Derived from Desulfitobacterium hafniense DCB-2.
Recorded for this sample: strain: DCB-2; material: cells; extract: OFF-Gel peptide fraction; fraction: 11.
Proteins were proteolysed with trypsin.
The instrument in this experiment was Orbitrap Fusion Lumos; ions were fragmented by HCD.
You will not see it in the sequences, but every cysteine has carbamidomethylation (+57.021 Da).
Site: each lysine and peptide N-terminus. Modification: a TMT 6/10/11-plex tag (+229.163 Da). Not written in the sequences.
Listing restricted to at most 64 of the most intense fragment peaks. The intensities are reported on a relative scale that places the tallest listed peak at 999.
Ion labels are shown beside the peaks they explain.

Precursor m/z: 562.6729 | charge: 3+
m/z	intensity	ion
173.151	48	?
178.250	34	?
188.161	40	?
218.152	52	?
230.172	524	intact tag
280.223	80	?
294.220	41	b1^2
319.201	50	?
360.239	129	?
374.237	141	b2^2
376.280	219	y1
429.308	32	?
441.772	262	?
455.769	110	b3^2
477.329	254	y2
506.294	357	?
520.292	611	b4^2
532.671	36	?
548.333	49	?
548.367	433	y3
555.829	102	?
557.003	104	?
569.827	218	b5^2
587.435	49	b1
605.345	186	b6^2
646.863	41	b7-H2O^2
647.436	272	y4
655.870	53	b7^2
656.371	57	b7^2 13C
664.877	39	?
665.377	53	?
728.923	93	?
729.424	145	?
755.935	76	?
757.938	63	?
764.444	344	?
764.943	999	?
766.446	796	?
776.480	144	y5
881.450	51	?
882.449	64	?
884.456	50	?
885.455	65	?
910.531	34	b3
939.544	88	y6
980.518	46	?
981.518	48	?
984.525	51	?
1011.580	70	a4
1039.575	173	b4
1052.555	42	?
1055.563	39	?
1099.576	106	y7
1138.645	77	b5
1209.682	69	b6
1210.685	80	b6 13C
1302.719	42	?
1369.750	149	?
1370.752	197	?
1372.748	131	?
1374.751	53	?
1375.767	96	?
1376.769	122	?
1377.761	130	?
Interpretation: KCYEVATK
Est. probability: 99%
Matched intensity: 43%
Bond coverage: 7 of 7
Precursor neutral mass: 1684.997 Da